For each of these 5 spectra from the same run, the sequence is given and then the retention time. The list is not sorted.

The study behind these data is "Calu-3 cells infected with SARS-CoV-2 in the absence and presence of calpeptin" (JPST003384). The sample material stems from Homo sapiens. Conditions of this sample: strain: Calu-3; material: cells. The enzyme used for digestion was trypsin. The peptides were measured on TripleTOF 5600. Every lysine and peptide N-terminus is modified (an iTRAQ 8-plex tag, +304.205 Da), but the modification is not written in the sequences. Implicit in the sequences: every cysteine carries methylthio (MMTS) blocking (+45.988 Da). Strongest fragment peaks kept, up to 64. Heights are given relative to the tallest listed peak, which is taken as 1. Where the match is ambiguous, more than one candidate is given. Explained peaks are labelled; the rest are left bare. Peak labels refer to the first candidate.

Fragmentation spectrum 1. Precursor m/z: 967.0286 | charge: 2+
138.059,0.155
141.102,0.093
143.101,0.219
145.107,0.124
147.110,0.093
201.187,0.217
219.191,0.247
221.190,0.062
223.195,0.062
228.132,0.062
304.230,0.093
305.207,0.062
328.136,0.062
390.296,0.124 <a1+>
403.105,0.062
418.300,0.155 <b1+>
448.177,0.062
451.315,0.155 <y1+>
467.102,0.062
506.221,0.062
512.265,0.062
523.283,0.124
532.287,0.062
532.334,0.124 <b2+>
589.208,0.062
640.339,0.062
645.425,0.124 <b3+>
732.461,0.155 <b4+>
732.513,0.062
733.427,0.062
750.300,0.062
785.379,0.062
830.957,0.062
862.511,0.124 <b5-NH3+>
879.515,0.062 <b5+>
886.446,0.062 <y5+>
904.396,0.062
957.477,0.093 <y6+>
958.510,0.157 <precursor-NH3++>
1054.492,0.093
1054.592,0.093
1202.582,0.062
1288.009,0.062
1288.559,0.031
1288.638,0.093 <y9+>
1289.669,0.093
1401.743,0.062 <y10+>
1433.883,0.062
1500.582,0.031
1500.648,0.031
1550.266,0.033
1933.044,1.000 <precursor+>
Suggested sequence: LNISFPATGCQK
How sure: 0.99
Other possibilities: nothing close
RT: 49.5 min

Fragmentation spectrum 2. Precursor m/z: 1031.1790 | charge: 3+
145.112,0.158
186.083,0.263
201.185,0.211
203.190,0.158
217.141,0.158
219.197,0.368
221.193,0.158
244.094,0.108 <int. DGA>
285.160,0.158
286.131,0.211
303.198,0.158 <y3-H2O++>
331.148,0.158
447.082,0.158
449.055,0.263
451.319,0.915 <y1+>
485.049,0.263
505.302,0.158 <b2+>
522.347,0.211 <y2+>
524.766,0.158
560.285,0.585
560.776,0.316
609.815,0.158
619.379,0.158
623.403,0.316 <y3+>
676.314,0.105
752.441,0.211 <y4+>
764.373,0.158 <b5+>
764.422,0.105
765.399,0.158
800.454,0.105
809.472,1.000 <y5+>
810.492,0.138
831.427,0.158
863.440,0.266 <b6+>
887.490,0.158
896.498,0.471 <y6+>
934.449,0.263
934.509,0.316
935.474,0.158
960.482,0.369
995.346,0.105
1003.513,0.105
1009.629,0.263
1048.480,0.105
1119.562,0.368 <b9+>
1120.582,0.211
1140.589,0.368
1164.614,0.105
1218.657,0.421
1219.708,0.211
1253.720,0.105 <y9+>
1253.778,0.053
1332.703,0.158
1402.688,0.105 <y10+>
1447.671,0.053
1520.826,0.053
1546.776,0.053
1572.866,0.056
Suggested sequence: AEGSDVANAVLDGADCIMLSGETAK
How sure: 0.99
Other possibilities: nothing close
RT: 63.8 min

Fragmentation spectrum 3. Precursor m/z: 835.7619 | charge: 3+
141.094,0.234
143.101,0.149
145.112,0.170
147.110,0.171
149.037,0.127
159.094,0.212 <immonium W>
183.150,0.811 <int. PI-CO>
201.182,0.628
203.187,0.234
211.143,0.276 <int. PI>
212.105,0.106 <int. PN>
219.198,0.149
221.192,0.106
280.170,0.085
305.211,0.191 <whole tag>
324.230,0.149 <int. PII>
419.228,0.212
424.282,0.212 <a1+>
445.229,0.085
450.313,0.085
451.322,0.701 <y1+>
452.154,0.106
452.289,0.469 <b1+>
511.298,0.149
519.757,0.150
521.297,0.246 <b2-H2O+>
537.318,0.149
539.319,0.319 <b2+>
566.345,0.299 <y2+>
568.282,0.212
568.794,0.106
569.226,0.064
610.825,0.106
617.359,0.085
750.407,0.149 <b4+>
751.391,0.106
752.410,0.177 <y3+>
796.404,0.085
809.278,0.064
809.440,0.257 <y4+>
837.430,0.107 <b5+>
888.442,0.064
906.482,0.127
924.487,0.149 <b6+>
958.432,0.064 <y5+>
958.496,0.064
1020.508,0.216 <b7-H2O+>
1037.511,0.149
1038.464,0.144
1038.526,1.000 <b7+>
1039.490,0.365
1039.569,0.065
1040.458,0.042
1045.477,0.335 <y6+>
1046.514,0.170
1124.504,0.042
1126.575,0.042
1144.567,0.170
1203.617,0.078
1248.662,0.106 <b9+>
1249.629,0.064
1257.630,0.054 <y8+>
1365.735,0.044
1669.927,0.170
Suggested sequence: FSPNSSNPIIVSCGWDK
How sure: 0.99
Other possibilities: nothing close
RT: 55.7 min

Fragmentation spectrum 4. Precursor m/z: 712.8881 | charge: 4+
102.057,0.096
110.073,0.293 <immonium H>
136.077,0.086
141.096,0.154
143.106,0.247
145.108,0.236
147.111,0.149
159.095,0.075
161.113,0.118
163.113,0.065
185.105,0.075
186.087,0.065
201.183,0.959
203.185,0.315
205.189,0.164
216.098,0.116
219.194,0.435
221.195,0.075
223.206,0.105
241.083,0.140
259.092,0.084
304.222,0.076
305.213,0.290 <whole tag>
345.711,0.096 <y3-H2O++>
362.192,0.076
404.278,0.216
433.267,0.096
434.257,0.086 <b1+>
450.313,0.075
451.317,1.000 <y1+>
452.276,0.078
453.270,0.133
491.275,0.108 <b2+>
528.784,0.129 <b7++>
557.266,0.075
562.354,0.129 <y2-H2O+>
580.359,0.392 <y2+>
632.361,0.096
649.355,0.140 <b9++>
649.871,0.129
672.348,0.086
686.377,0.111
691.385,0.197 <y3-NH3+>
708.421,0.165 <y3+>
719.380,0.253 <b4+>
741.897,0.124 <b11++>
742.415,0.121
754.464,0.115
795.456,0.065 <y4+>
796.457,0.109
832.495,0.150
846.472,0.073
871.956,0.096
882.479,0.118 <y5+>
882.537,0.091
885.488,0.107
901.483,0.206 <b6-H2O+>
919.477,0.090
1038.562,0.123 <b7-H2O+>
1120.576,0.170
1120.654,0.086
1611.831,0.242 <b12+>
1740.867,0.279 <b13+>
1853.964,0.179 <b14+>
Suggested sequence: EGLDISHLQGQEELLSSQEK
How sure: 0.99
Other possibilities: nothing close
RT: 45.5 min

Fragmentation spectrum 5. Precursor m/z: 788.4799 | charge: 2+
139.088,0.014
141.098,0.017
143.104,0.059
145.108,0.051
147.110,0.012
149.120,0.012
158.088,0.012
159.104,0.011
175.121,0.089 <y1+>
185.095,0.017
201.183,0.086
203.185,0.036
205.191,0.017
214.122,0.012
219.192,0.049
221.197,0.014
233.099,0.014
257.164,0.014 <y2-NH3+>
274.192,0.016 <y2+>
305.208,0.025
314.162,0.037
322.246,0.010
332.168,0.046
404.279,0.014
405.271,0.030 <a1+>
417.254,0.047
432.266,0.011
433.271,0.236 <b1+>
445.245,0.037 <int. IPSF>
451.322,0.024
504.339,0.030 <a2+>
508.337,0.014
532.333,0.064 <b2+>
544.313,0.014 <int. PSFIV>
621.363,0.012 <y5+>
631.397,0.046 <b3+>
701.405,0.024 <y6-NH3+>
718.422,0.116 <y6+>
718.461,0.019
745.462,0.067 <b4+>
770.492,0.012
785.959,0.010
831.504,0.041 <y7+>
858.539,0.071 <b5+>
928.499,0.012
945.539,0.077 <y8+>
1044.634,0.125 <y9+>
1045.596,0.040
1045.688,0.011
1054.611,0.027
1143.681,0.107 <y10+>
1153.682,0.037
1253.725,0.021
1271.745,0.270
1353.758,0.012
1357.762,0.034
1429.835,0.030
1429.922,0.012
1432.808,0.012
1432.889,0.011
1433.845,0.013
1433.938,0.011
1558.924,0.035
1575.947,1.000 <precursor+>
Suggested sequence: QVVNIPSFIVR
How sure: 0.99
Other possibilities: nothing close
RT: 51.8 min